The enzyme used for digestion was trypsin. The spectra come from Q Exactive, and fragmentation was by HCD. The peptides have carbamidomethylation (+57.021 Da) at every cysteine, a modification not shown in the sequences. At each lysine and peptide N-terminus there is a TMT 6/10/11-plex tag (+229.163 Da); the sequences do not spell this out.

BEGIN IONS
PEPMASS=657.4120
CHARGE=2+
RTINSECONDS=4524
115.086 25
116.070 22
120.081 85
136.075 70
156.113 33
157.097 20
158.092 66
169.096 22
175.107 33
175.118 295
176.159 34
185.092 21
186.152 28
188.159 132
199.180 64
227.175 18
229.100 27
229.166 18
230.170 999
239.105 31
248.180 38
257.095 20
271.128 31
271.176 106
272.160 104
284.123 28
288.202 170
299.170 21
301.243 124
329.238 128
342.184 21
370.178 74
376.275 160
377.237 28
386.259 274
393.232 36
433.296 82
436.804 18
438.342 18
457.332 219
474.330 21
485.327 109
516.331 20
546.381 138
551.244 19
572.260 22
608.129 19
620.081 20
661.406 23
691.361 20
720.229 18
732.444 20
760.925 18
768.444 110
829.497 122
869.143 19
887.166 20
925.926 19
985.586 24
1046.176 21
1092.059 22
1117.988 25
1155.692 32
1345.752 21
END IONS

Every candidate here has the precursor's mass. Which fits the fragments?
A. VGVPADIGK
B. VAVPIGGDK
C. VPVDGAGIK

Choice A, VGVPADIGK.

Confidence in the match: 0.99
Assignments: cleaved tag at 230.170; int PAD at 284.123; a1 at 301.243; b1 at 329.238; y1 at 376.275; b2 at 386.259; y2 at 433.296; a3 at 457.332; b3 at 485.327; y3 at 546.381; y4 at 661.406; y5 at 732.444; b6 at 768.444; y6 at 829.497; y8 at 985.586